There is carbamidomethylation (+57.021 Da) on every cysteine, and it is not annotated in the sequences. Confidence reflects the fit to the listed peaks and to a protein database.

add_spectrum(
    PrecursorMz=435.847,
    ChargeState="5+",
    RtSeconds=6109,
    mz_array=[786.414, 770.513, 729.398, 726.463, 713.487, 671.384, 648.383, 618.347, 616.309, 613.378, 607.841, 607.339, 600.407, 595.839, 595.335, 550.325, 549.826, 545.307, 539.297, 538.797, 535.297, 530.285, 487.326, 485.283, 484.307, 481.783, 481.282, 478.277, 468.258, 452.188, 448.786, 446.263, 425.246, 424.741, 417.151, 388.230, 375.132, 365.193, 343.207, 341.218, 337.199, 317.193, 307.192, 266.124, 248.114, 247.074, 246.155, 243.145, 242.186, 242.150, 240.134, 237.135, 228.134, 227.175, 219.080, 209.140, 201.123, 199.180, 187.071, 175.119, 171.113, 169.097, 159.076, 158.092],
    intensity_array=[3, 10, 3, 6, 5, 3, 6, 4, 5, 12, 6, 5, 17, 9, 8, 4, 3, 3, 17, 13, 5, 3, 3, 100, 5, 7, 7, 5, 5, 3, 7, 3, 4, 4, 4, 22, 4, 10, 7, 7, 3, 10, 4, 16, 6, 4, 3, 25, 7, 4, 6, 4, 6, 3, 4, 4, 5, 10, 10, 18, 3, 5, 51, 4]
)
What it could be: {"DAGAHVLGLKDMAGLLKPAAAR": "99%"}
Modifications: none | Calculated monoisotopic mass: 2174.1994 Da | Explained intensity: 69% | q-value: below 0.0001 | Source protein: Pyruvate carboxylase (pyc, Q5LU87) | Protein positions: 701-722 | Observed mass: 2174.199 Da | Stretches of unproven order: D1-A2, G3-H5, V6-L9, G14-L15
Fragment assignments: y1-NH3 158.092 | a2 159.076 | PA internal 169.097 | LG internal 171.113 | y1 175.119 | b2 187.071 | LL-CO internal 199.180 | HV-CO internal 209.140 | DM-CO internal 219.080 | LL internal 227.175 | HV internal 237.135 | PAA internal 240.134 | AGL internal 242.150 | LK internal 242.186 | y5++ 243.145 | y2 246.155 | DM internal 247.074 | GAH internal 266.124 | y6++ 307.192 | y3 317.193 | GAHV internal 365.193 | DMAG internal 375.132 | y4 388.230 | y9++ 448.786 | b5 452.188 | y5-NH3 468.258 | y10++ 484.307 | y5 485.283 | b11-H2O++ 530.285 | y11++ 549.826 | y11++ 13C 550.325 | y12++ 607.339 | y12++ 13C 607.841 | y6 613.378 | y13++ 671.384 | y7 726.463

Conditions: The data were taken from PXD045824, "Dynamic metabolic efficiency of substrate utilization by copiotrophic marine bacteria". The study's record names Alteromonas macleodii and Ruegeria pomeroyi DSS-3. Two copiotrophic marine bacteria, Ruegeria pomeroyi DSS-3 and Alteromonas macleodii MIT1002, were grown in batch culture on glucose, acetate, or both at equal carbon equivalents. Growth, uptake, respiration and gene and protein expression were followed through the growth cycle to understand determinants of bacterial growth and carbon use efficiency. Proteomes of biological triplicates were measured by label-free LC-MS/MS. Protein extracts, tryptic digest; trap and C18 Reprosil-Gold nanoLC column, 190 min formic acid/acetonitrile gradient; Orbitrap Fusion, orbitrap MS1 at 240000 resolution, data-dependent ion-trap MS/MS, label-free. Protease for the digest: trypsin. Instrument of acquisition: Orbitrap Fusion.